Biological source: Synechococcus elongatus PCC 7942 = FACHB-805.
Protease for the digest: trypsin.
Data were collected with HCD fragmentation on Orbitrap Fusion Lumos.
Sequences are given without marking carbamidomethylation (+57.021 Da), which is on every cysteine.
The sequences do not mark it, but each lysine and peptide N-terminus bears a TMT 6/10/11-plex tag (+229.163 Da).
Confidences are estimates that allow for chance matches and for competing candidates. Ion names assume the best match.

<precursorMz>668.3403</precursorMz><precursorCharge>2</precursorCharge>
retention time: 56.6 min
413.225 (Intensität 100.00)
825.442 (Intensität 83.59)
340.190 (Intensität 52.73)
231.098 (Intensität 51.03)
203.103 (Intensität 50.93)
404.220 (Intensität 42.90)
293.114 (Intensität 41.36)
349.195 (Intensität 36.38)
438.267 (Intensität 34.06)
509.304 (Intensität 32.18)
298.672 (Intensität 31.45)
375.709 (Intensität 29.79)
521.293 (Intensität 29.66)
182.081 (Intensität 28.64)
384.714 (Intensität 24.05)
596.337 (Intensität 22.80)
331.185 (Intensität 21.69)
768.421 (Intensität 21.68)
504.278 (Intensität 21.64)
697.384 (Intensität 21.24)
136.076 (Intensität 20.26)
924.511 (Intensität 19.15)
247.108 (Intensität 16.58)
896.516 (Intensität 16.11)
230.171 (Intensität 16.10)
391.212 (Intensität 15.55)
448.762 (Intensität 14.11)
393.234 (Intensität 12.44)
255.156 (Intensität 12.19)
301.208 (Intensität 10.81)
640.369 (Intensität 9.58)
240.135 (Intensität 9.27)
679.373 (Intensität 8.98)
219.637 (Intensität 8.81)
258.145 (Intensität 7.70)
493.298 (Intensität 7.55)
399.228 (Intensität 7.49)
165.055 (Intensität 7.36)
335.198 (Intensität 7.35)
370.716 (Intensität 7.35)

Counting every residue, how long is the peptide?
11 residues in total.

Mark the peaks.
182.081: y1; 301.208: b1; 438.267: b2; 509.304: b3; 596.337: b4; 697.384: b5; 349.195: b5^2; 768.421: b6; 384.714: b6^2; 825.442: b7; 413.225: b7^2; 924.511: b8; 293.114: y2-H2O; 679.373: b5-H2O; 340.190: b5-H2O^2; 375.709: b6-H2O^2; 404.220: b7-H2O^2; 504.278: b9-H2O^2; 896.516: a8; 203.103: internal TE-CO; 231.098: internal TE; 240.135: internal GVT-H2O; 258.145: internal GVT; 136.076: Y immonium; 230.171: cleaved tag

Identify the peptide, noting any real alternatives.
{"AHASTAGVTEY": "very strong"}

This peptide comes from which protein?
Phosphoglycerate kinase (pgk, Q31P73), residues 156 to 166.

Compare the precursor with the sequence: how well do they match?
The calculated m/z comes out at 668.3407, for an error of -0.7 ppm.

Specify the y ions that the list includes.
y1.